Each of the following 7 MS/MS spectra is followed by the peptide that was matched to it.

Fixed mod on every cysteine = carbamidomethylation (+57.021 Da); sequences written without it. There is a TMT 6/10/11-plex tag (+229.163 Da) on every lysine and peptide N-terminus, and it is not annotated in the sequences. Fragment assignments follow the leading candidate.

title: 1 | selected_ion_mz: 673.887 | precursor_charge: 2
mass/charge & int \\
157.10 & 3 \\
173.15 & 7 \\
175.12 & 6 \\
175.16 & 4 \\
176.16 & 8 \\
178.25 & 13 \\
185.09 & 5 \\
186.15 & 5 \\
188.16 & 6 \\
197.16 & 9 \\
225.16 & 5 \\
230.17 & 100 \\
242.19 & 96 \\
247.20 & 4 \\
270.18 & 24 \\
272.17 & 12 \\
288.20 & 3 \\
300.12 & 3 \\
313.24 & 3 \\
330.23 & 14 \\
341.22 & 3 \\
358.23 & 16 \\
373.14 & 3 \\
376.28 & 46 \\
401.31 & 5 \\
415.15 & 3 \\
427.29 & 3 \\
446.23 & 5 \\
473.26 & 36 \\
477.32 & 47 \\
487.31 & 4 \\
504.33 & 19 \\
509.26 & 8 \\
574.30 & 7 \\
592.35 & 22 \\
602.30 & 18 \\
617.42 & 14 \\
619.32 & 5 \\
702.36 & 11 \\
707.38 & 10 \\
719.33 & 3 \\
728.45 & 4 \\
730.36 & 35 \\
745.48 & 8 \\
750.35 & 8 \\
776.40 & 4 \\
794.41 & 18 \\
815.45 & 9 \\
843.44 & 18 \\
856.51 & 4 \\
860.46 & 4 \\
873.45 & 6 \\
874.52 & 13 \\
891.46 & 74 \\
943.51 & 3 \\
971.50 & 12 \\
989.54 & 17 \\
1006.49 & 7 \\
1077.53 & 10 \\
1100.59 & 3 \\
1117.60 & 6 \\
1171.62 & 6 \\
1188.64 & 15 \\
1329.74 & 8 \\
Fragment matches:
376.28 y1 +K
504.33 y2 +Q
617.42 y3 +L
745.48 y4 +Q
874.52 y5 +E
358.23 b1 +Q
473.26 b2 +D
602.30 b3 +E
730.36 b4 +Q
843.44 b5 +L
971.50 b6 +Q
487.31 y2-NH3
728.45 y4-NH3
856.51 y5-H2O
330.23 a1
574.30 a3
702.36 a4
815.45 a5
943.51 a6
373.14 internal DEQ
230.17 intact tag
Peptide candidates:
1. QDEQLQK (prob. 0.99)
Explained intensity: 43%; Cleavages seen: 6 of 6

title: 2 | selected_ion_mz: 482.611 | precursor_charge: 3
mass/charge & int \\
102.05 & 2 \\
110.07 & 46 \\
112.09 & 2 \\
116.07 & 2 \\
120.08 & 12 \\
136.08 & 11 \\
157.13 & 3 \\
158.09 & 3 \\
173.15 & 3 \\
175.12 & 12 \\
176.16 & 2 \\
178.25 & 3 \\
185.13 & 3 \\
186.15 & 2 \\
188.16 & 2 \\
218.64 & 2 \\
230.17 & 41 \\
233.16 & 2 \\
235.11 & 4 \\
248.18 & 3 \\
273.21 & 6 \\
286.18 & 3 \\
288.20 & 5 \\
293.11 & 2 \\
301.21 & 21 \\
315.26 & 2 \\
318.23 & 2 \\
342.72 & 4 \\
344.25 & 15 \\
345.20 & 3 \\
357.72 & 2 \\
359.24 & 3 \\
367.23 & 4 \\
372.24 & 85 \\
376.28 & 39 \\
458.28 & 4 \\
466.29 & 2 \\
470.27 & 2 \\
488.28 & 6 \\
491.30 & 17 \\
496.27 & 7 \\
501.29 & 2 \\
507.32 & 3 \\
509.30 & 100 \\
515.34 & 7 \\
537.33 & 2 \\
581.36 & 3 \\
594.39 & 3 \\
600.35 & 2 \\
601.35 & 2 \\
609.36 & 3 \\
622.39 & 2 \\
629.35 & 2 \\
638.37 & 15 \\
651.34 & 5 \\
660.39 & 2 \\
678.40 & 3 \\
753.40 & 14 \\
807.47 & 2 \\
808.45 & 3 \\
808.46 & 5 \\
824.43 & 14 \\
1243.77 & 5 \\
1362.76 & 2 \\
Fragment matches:
376.28 y1 +K
491.30 y2 +D
638.37 y3 +F
753.40 y4 +D
824.43 y5 +A
301.21 b1 +A
372.24 b2 +A
509.30 b3 +H
622.39 b4 +L
808.45 b6 +AD
273.21 a1
344.25 a2
594.39 a4
157.13 internal LA-CO
185.13 internal LA
110.07 imm. H
120.08 imm. F
230.17 intact tag
Peptide candidates:
1. AAHLADFDK (prob. 0.99)
Explained intensity: 74%; Cleavages seen: 8 of 8

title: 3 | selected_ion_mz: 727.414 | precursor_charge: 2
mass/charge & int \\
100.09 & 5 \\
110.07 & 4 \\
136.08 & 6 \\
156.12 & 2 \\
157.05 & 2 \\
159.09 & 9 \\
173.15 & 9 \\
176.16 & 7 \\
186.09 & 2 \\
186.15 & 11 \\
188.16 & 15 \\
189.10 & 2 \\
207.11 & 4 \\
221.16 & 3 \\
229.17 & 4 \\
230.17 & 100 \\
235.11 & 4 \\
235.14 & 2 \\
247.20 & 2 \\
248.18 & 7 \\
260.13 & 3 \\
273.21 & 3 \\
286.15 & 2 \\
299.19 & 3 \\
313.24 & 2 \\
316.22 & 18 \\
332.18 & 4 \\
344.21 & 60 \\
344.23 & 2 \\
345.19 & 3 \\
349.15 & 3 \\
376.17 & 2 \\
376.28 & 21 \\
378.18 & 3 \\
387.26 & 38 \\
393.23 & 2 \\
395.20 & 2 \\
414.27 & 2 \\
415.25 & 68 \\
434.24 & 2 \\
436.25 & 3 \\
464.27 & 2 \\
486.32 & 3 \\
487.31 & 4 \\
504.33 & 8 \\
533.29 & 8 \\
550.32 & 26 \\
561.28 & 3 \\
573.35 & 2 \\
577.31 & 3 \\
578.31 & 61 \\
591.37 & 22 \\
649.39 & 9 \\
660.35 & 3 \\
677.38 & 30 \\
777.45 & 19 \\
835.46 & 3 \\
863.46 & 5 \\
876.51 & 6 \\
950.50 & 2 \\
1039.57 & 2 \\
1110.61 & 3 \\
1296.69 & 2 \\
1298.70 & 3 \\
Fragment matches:
376.28 y1 +K
504.33 y2 +Q
591.37 y3 +S
777.45 y4 +W
876.51 y5 +V
1039.57 y6 +Y
1110.61 y7 +A
344.21 b1 +N
415.25 b2 +A
578.31 b3 +Y
677.38 b4 +V
863.46 b5 +W
950.50 b6 +S
486.32 y2-H2O
487.31 y2-NH3
573.35 y3-H2O
561.28 b3-NH3
660.35 b4-NH3
316.22 a1
387.26 a2
550.32 a3
649.39 a4
207.11 internal AY-CO
235.11 internal AY
286.15 internal VW
136.08 imm. Y
159.09 imm. W
230.17 intact tag
Peptide candidates:
1. NAYVWSQK (prob. 0.99)
Explained intensity: 80%; Cleavages seen: 7 of 7

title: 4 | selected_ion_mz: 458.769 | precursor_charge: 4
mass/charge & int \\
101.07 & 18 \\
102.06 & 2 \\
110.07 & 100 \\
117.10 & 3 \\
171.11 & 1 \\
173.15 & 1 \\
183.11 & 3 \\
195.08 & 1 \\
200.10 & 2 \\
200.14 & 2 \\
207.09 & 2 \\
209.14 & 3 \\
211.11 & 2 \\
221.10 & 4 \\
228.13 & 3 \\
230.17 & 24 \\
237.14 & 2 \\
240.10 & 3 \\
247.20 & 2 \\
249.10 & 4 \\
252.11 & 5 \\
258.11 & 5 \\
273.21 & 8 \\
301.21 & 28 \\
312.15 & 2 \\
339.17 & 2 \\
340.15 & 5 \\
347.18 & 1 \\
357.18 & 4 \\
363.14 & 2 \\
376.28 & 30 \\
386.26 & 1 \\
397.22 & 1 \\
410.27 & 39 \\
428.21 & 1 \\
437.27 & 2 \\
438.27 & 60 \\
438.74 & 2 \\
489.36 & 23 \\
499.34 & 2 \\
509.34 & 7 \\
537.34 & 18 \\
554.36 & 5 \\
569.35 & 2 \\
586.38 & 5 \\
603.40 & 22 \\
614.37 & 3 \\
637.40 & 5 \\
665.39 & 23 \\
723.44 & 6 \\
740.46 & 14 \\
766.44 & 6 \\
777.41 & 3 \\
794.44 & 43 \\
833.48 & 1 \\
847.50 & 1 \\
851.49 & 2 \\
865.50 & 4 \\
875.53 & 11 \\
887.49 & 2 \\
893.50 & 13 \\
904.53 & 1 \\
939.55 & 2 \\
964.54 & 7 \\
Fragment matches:
376.28 y1 +K
489.36 y2 +L
603.40 y3 +N
740.46 y4 +H
939.55 y6 +AQ
301.21 b1 +A
438.27 b2 +H
537.34 b3 +V
665.39 b4 +Q
794.44 b5 +E
893.50 b6 +V
964.54 b7 +A
586.38 y3-NH3
723.44 y4-NH3
851.49 y5-NH3
777.41 b5-NH3
438.74 b6-NH3++
273.21 a1
410.27 a2
509.34 a3
637.40 a4
766.44 a5
865.50 a6
171.11 internal VA
200.10 internal AQ
200.14 internal VQ-CO
209.14 internal HV-CO
228.13 internal VQ
237.14 internal HV
240.10 internal QE-H2O
252.11 internal HN
258.11 internal QE
339.17 internal VQE-H2O
357.18 internal VQE
101.07 imm. Q
102.06 imm. E
110.07 imm. H
230.17 intact tag
Peptide candidates:
1. AHVQEVAQHNLK (prob. 0.99)
Explained intensity: 89%; Cleavages seen: 11 of 11

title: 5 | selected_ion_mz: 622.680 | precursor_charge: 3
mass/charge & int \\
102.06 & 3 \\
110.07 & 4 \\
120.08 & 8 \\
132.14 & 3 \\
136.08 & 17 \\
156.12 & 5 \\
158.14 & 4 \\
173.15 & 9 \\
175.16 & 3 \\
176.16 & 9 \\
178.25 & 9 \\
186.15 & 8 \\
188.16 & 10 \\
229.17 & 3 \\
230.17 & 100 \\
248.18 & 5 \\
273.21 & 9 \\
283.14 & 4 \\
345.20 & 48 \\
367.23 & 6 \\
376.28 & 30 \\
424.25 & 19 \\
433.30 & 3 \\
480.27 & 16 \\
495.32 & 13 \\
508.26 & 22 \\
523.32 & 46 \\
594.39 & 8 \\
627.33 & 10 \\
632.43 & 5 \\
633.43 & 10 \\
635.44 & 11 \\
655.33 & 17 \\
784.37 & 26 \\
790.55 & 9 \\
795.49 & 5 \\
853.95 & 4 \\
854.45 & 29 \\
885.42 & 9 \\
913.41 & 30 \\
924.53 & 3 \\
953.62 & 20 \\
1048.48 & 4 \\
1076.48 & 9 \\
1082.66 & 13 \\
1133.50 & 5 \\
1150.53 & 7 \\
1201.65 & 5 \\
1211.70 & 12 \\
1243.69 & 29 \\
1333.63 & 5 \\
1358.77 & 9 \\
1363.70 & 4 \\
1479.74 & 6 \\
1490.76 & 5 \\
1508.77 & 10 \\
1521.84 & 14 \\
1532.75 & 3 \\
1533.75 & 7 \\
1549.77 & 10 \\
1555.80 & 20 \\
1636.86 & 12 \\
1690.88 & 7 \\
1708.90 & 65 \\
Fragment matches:
376.28 y1 +K
433.30 y2 +G
790.55 y3 +K
1521.84 y9
345.20 b1 +D
1076.48 b7
1490.76 b9 +KG
1048.48 a7
102.06 imm. E
230.17 intact tag
Peptide candidates:
1. DVICEDDKGK (prob. 0.90)
Explained intensity: 26%; Cleavages seen: 4 of 9

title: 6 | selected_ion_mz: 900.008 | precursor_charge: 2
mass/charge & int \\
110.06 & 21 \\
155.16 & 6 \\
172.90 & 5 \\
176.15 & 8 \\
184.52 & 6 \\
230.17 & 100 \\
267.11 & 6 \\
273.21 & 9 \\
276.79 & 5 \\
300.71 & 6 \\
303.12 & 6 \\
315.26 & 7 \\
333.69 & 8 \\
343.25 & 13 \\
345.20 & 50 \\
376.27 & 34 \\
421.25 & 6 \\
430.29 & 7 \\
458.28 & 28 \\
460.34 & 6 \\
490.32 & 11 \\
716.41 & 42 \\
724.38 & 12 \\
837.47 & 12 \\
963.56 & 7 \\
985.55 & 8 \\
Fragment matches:
376.27 y1 +K
490.32 y2 +N
716.41 y4 +PE
345.20 b1 +D
458.28 b2 +I
724.38 b4 +HE
837.47 b5 +L
430.29 a2
267.11 internal HE
230.17 intact tag
Peptide candidates:
1. DIHELFVPENK (prob. 0.99)
Explained intensity: 70%; Cleavages seen: 7 of 10

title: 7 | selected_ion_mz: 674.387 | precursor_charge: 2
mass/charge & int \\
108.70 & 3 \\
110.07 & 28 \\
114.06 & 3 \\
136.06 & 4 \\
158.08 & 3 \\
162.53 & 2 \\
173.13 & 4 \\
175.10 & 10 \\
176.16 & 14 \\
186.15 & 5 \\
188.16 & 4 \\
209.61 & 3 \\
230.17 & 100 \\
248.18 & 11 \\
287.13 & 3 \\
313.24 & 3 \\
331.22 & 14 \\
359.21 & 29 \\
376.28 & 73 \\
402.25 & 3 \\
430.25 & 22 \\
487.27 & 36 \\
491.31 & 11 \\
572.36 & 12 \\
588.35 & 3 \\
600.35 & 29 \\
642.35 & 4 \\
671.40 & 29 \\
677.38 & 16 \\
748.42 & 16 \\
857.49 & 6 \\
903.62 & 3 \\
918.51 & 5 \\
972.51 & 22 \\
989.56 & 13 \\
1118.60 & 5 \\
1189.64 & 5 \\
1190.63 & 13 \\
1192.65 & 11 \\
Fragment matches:
376.28 y1 +K
491.31 y2 +D
677.38 y3 +W
748.42 y4 +A
918.51 y6 +GI
989.56 y7 +A
359.21 b1 +E
430.25 b2 +A
487.27 b3 +G
600.35 b4 +I
671.40 b5 +A
972.51 b7 +WD
331.22 a1
402.25 a2
230.17 intact tag
Peptide candidates:
1. EAGIAWDK (prob. 0.99)
Explained intensity: 72%; Cleavages seen: 7 of 7

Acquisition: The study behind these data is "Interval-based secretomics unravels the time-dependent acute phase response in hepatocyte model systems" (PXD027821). Source organism: Homo sapiens. Protease used: trypsin. Source instrument: Q Exactive.